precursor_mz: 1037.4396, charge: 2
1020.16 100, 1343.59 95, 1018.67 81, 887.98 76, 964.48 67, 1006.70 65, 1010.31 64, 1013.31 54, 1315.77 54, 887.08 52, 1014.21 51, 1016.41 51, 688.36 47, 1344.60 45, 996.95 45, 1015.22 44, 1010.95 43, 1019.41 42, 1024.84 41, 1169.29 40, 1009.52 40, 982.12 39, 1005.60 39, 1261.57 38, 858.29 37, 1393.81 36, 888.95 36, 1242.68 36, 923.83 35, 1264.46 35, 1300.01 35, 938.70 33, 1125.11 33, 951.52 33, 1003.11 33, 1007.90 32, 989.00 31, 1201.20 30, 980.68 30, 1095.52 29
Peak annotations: 688.36 y6; 887.08 y16^2; 964.48 y8; 1095.52 y9; 1242.68 y10; 1343.59 y11; 1344.60 y11 iso1
Possible sequences:
* ADDGGDTVTFMFESPNQDK, very likely, 90%
Calculated mass: 2072.8633 Da; Precursor error: +0.6 ppm; Explained intensity: 20%; Precursor neutral mass: 2072.865 Da; Residues the ladder does not order: A1-D3, G4-V8, F12-E13, S14-K19

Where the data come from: Sample source (organism): Ceratopteris richardii. The digesting enzyme was trypsin. Measurements were performed with Orbitrap Fusion as the instrument. Fragment m/z values are accurate only to about 0.5.